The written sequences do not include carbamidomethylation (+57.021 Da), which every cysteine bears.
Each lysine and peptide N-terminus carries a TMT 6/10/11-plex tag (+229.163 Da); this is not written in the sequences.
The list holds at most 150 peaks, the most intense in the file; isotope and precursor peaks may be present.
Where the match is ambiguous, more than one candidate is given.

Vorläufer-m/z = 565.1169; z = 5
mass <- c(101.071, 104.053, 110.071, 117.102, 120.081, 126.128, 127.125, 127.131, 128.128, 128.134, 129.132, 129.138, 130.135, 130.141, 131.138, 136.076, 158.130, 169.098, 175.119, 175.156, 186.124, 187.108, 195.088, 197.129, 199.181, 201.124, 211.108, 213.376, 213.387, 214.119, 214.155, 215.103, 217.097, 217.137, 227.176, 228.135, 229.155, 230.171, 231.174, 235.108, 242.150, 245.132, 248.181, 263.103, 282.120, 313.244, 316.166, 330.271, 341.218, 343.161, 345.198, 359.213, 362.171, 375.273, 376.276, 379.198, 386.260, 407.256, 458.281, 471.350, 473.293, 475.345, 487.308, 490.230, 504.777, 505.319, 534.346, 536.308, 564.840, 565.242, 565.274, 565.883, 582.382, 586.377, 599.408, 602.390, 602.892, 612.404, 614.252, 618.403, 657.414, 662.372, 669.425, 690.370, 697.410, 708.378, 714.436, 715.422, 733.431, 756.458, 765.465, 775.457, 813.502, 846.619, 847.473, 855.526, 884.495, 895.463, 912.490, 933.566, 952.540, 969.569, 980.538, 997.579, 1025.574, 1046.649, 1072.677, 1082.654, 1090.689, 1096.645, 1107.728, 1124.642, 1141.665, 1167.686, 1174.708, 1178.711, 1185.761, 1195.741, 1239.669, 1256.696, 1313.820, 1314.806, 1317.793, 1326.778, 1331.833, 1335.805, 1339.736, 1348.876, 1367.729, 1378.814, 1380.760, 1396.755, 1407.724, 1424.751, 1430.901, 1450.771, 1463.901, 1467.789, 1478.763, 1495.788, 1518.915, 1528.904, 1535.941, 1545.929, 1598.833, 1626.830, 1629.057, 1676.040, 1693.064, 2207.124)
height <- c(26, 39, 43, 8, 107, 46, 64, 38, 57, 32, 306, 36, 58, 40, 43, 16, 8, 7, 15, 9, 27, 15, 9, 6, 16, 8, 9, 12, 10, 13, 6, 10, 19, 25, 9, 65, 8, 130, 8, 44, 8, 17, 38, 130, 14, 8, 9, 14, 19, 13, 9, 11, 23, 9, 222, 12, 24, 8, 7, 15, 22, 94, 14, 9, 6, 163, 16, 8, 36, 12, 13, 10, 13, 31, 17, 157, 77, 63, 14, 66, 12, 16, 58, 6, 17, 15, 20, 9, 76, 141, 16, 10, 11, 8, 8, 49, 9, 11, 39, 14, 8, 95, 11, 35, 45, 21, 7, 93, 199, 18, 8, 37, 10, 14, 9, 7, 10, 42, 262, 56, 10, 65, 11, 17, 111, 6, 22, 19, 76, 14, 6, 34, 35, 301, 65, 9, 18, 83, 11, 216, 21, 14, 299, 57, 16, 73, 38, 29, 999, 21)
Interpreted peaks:
reporter ion	129.132
b10	1424.751
b8	1239.669
y1	376.276
b11	1495.788
y5	756.458
intact tag	230.171
y7	969.569
y2	475.345
y8	1082.654
a11	1467.789
b9	1367.729
b12	1626.830
reporter ion	127.125
y3	612.404
reporter ion	130.135
y4	669.425
reporter ion	128.128
y6	855.526
reporter ion	126.128
b6	1025.574
reporter ion	131.138
Imm-H	110.071
y9	1195.741
reporter ion	130.141
b5	912.490
Imm-M	104.053
reporter ion	127.131
b7	1124.642
reporter ion	129.138
b10-NH3	1407.724
a6	997.579
a10	1396.755
reporter ion	128.134
Imm-Q	101.071
a9	1339.736
internal LLN	341.218
a7	1096.645
y10	1326.778
Imm-Y	136.076
a12	1598.833
internal SGH	282.120
internal VDQ	343.161
b5-NH3	895.463
b1	359.213
b11-NH3	1478.763
a5	884.495
intact tag 13C	231.174
y7-NH3	952.540
y9-NH3	1178.711
b6-NH3 2+	504.777
Likeliest peptide: EYRPHLVDQGAMLLNVSGHVK (0.99)
Mods: only the fixed ones
Matched intensity: 46%
Bonds covered: 17 of 20
Residues the ladder does not order: Y2-H5

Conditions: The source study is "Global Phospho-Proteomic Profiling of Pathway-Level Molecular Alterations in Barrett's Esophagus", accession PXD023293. In terms of species, the sample is from Homo sapiens. The sample was digested using trypsin. Source instrument: Q Exactive HF-X. Note that fragments of known charge are reported as if singly charged.